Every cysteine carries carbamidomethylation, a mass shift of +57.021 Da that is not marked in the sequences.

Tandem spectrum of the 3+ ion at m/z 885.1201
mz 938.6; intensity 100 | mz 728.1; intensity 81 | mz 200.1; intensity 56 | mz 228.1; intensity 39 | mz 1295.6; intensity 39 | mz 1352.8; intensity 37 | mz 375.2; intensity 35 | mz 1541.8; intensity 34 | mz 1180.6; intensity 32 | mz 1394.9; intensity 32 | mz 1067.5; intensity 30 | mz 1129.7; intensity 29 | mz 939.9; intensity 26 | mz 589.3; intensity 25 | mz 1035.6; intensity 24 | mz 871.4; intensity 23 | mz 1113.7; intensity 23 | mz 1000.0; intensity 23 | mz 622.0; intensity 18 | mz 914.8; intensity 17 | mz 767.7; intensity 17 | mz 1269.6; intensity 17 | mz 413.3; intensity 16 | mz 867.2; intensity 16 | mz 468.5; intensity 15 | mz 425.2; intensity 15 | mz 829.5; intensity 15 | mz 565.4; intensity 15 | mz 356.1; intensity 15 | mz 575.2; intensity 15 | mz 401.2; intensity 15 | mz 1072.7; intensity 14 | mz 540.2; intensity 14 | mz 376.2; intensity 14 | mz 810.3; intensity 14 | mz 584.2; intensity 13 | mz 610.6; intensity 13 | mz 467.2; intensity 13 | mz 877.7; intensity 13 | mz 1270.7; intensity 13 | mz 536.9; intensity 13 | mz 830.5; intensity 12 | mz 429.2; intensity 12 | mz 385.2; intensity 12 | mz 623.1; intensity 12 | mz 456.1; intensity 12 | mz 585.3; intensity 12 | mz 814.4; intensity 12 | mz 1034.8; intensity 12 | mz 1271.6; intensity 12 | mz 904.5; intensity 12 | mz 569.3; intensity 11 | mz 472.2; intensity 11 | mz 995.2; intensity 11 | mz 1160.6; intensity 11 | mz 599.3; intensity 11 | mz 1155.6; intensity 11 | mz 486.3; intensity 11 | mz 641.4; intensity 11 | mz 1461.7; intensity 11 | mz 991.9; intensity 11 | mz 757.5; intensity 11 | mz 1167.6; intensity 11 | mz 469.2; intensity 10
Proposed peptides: {"VSFSYAGLSGDDPDLGPAHVVTVIAR(+10)": "confident"}
Mods: a heavy SILAC label on R26; Monoisotopic mass: 2652.3423 Da; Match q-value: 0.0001; Protein: Transmembrane protein 43 (TMEM43, Q9BTV4); Residues whose order the peaks leave open: V1-F3, S4-Y5, G7-L8, S9-D12, P13-D14, P17-A18, V23-R26
Assignments:
m/z 728.1: y14++
m/z 1129.7: y11
m/z 1035.6: y21++
m/z 1000.0: y20++
m/z 622.0: y12++
m/z 767.7: y7
m/z 468.5: y4
m/z 1072.7: y10
m/z 610.6: y18+++
m/z 536.9: y10++
m/z 904.5: y8
m/z 569.3: y5
m/z 1160.6: y23++

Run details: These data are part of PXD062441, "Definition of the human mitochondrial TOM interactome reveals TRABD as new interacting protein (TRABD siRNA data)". The sample was sourced from Homo sapiens. The sample: strain: HEK293 Flp-In T-REx; material: whole cell lysate; medium: SILAC DMEM high glucose with 10% dialyzed FBS; time: 72 h after siRNA transfection; silac mix: TRABD siRNA versus non-targeting siRNA. Digestion was done with trypsin. Measured on Orbitrap Ascend (HCD). Expect fragment mass errors of up to 0.5 m/z.